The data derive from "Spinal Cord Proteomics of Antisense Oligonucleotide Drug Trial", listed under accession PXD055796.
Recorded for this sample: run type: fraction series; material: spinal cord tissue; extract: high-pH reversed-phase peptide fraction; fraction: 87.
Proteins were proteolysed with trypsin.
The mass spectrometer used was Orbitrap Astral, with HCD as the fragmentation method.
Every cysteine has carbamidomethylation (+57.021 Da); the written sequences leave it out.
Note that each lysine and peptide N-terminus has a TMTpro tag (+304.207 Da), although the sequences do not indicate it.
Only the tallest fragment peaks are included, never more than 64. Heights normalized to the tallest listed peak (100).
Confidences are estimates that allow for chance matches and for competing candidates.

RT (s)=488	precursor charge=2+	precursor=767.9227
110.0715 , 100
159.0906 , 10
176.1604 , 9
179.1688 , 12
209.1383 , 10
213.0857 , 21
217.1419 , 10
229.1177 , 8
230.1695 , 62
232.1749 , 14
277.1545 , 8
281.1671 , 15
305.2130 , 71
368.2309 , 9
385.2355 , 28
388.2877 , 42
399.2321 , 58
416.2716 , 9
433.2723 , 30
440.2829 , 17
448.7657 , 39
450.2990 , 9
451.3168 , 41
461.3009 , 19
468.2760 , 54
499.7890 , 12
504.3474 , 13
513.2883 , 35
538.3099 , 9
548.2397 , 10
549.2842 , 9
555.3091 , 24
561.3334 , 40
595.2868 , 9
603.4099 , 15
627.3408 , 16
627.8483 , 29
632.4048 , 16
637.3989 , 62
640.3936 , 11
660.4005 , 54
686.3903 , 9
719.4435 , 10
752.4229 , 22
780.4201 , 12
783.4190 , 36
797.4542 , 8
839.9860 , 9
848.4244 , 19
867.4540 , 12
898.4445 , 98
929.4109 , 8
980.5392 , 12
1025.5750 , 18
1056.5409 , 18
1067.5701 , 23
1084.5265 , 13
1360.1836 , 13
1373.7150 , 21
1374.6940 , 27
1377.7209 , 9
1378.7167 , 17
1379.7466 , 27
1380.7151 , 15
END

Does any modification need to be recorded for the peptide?
No.

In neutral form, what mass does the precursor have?
That works out to 1533.831 Da: (m/z − 1.00728) × 2.

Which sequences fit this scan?
1. YSLDDWK (prob. 99%)

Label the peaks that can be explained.
159.0906 immonium W, 305.2130 tag ion, 440.2829 a1, 451.3168 y1, 468.2760 b1, 555.3091 b2, 637.3989 y2, 640.3936 a3, 752.4229 y3, 783.4190 b4, 867.4540 y4, 898.4445 b5, 980.5392 y5, 1067.5701 y6, 1084.5265 b6

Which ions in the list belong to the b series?
b1, b2, b4, b5 and b6.

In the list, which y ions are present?
y1, y2, y3, y4, y5 and y6.

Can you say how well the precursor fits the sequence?
Calculated m/z: 767.9235; error: -1.0 ppm.

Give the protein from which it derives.
GMP reductase 1 (GMPR, P36959), residues 80 to 86.